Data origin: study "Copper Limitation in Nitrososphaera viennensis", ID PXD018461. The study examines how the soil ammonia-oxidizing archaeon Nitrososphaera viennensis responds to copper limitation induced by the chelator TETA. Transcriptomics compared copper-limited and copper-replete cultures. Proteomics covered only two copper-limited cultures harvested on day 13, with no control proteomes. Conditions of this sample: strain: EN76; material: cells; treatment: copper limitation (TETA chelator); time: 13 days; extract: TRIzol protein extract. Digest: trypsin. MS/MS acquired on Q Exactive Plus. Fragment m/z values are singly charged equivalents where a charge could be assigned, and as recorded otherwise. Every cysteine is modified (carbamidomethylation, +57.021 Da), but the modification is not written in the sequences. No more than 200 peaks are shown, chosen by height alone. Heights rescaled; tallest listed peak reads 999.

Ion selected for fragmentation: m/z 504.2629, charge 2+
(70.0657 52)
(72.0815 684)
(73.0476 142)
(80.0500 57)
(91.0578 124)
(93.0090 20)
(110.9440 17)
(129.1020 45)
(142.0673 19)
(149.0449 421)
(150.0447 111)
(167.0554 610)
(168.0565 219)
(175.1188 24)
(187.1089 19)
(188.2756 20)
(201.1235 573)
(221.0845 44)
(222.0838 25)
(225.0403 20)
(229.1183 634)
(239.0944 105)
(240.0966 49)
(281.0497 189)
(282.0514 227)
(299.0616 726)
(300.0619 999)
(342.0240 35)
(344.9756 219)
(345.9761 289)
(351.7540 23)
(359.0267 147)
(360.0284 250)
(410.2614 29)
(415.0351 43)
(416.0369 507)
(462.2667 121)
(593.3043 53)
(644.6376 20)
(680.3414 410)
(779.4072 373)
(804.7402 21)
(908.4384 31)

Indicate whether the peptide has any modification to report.
No modifications to list.

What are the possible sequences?
VEVSMVTSR (99%)

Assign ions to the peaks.
175.12 (y_1), 462.27 (y_4), 593.30 (y_5), 680.34 (y_6), 779.41 (y_7), 229.12 (b_2), 201.12 (a_2), 72.08 (V immonium)

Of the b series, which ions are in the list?
b2.